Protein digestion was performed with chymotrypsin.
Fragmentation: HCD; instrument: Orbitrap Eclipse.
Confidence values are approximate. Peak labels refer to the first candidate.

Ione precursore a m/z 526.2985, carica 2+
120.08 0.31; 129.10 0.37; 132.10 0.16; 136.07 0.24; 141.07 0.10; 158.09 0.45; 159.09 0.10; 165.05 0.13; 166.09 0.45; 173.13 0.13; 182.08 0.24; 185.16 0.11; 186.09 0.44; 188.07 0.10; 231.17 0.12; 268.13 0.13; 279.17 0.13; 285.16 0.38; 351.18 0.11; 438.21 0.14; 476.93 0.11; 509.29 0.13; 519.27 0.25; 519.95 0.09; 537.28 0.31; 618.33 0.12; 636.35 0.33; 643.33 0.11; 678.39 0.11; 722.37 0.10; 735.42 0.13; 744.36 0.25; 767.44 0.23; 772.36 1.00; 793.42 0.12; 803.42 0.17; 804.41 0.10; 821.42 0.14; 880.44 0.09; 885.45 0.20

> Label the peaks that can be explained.
132.10 (y1) | 158.09 (a2) | 186.09 (b2) | 231.17 (y2) | 268.13 (b3-NH3) | 285.16 (b3) | 351.18 (AAAH internal) | 678.39 (y7-H2O) | 767.44 (y8) | 803.42 (b9-H2O) | 804.41 (b9-NH3) | 821.42 (b9)

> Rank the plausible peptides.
{"NAVAAAHSVVL": 0.99}

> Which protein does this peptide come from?
Exocyst complex component 4 (EXOC4, Q96A65), residues 350 to 360.